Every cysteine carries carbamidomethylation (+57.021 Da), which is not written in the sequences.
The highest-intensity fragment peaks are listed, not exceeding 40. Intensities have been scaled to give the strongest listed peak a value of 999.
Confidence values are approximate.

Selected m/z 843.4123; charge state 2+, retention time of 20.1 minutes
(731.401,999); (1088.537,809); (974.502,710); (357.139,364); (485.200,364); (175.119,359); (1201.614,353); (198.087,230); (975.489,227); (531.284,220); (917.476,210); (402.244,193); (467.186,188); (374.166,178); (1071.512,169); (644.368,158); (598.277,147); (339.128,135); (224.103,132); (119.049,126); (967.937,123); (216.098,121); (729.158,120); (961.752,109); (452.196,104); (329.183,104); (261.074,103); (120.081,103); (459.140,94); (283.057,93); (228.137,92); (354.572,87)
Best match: [-17.0265]-QSASQLNGWSLENLR (99%)
Precursor error: -4.1 ppm | Matched intensity: 80% | Backbone bonds with an ion: 10 of 14 | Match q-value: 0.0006 | Species: Dictyostelium discoideum | Precursor neutral mass: 1684.810 Da | Order not fixed by the main ion series: Q1-S4, N13-L14
Annotation:
(731.401,999) [y6]; (1088.537,809) [y9]; (974.502,710) [y8]; (357.139,364) [b4]; (485.200,364) [b5]; (175.119,359) [y1]; (1201.614,353) [y10]; (198.087,230) [internal SQ-H2O]; (975.489,227) [unknown]; (531.284,220) [y4]; (917.476,210) [y7]; (402.244,193) [y3]; (467.186,188) [b5-H2O]; (374.166,178) [internal SASQ]; (1071.512,169) [y9-NH3]; (644.368,158) [y5]; (598.277,147) [b6]; (339.128,135) [b4-H2O]; (224.103,132) [unknown]; (119.049,126) [unknown]; (967.937,123) [unknown]; (216.098,121) [internal SQ]; (729.158,120) [unknown]; (961.752,109) [unknown]; (452.196,104) [unknown]; (329.183,104) [internal SQL]; (261.074,103) [unknown]; (120.081,103) [unknown]; (459.140,94) [unknown]; (283.057,93) [unknown]; (228.137,92) [unknown]; (354.572,87) [unknown]

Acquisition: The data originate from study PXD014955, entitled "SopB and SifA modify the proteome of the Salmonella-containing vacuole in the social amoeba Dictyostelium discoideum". The study's record names Dictyostelium discoideum and Salmonella enterica subsp. enterica serovar Typhimurium str. 14028S. Sample details: fraction: gel slice 1. The enzyme used for digestion was trypsin. Run on Q Exactive, fragmented with HCD.